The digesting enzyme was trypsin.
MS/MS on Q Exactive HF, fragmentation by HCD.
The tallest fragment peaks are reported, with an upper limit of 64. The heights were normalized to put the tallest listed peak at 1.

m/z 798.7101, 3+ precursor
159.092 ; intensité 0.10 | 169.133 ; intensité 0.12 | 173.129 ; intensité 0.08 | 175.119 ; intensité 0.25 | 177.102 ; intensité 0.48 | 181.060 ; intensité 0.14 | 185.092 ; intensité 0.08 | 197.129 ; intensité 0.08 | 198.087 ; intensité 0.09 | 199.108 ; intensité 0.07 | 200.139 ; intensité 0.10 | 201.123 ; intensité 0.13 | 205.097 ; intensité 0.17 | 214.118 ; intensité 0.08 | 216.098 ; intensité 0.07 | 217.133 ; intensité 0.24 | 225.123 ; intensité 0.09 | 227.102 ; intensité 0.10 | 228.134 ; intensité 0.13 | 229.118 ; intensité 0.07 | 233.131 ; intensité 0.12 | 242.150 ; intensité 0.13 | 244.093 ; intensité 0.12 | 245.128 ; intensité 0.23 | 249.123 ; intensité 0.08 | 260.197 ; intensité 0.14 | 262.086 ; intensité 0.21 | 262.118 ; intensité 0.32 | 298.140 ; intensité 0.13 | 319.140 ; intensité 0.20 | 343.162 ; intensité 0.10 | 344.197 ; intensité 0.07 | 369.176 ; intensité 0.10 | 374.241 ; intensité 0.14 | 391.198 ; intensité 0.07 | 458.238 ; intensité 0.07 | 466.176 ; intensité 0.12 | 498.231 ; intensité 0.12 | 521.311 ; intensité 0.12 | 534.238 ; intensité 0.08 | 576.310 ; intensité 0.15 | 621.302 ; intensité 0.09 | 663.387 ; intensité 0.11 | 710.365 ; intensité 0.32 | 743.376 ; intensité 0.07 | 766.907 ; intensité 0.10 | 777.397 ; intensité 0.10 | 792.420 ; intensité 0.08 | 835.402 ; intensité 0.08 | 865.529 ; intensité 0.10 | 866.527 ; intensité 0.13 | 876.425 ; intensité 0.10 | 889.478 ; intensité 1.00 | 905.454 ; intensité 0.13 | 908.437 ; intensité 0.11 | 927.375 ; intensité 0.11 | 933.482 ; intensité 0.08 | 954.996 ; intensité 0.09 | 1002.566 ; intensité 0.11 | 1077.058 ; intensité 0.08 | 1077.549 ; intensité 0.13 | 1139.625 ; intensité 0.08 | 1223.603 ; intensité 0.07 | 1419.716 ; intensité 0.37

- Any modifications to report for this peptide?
  Yes. What should be reported: oxidation on M4 and oxidation on M6.

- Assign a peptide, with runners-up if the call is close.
  GFNM[Oxidation]IM[Oxidation]DGELDHIPEAAFNLK
Reliability: confident, 99%

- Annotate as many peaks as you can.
  a2 = 177.102, b2 = 205.097, y2 = 260.197, int. PEA = 298.140, b3 = 319.140, int. PEAA = 369.176, y3 = 374.241, b4 = 466.176, y4 = 521.311, y6 = 663.387, y14^2+ = 777.397, y7 = 792.420, y8 = 889.478, y16^2+ = 908.437, y9 = 1002.566, y10 = 1139.625

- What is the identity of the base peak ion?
  m/z 889.478: y8, the last 8 residues (PEAAFNLK), charge 1+.

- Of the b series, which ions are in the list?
  b2, b3 and b4.

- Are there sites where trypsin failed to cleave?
  Zero missed sites.

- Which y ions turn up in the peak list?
  y2, y3, y4, y6, y7, y8, y9, y10, y14 and y16.